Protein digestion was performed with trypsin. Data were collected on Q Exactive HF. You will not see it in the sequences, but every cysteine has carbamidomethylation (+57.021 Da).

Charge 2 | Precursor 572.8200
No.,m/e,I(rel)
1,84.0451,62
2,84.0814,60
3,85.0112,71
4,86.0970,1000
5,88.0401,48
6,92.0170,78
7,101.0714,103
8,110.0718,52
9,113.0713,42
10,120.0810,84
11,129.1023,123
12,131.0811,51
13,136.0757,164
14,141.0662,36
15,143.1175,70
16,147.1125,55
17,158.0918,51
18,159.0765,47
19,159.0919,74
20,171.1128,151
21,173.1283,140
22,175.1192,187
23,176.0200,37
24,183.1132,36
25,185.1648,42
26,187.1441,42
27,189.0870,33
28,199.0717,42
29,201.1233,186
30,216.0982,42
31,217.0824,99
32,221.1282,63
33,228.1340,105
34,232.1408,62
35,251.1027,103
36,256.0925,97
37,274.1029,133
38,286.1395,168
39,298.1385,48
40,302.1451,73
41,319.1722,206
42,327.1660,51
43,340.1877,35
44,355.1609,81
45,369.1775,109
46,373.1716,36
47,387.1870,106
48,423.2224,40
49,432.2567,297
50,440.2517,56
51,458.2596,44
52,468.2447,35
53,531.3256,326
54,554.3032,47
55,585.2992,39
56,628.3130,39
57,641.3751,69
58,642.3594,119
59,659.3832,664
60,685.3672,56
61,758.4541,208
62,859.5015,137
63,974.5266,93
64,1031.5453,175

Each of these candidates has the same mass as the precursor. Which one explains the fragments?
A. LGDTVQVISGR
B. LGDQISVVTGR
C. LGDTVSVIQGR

(A)
Match counts for b and y ions: 13 for A, 9 for B and 10 for C.

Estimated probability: 0.99
Explained peaks: 175.1192 is y1, 232.1408 is y2, 319.1722 is y3, 432.2567 is y4, 531.3256 is y5, 659.3832 is y6, 758.4541 is y7, 859.5015 is y8, 974.5266 is y9, 1031.5453 is y10, 171.1128 is b2, 286.1395 is b3, 387.1870 is b4, 158.0918 is y1-NH3, 302.1451 is y3-NH3, 641.3751 is y6-H2O, 642.3594 is y6-NH3, 369.1775 is b4-H2O, 468.2447 is b5-H2O, 143.1175 is a2, 173.1283 is internal TV-CO, 183.1132 is internal TV-H2O, 189.0870 is internal DT-CO, 199.0717 is internal DT-H2O, 201.1233 is internal TV, 217.0824 is internal DT, 228.1340 is internal VQ, 256.0925 is internal GDT-H2O, 274.1029 is internal GDT, 373.1716 is internal GDTV, 84.0451 is imm Q-NH3, 86.0970 is imm L/I, 88.0401 is imm D, 101.0714 is imm Q